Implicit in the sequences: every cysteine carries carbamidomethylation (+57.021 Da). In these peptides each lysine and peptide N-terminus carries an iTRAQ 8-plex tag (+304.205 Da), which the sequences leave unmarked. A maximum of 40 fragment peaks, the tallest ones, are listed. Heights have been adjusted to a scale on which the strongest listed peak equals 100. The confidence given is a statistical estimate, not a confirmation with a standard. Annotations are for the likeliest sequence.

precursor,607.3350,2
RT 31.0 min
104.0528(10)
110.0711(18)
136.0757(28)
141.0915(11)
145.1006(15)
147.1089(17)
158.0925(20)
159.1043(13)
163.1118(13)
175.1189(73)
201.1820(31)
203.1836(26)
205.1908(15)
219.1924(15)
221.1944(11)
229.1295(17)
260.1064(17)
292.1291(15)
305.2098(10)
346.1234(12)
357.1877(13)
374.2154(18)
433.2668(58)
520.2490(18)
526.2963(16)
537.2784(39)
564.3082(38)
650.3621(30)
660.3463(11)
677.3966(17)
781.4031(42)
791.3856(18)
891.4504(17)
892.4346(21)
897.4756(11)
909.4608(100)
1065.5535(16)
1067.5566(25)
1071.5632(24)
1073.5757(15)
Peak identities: [(104.0528, "immonium M"), (136.0757, "immonium Y"), (158.0925, "y1-NH3"), (175.1189, "y1"), (229.1295, "y2-NH3"), (292.1291, "int(YGA)"), (357.1877, "y4-NH3"), (374.2154, "y4"), (433.2668, "b1"), (520.2490, "y5-NH3"), (537.2784, "y5"), (564.3082, "b2"), (650.3621, "y6"), (677.3966, "b3"), (781.4031, "y7"), (897.4756, "b5")]
Candidates, best first:
  QMIYGAAR (99%)
Calculated mass: 1212.6592 Da | Intensity explained: 48% | Bonds covered: 6 of 7 | Protein's organism: Capra hircus | Measured neutral mass: 1212.655 Da

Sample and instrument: Species: Capra hircus. The sample: strain: Anhui white goat; material: ovary; itraq mix: prepubertal and pubertal ovaries. Enzyme: trypsin. The instrument used was Q Exactive HF.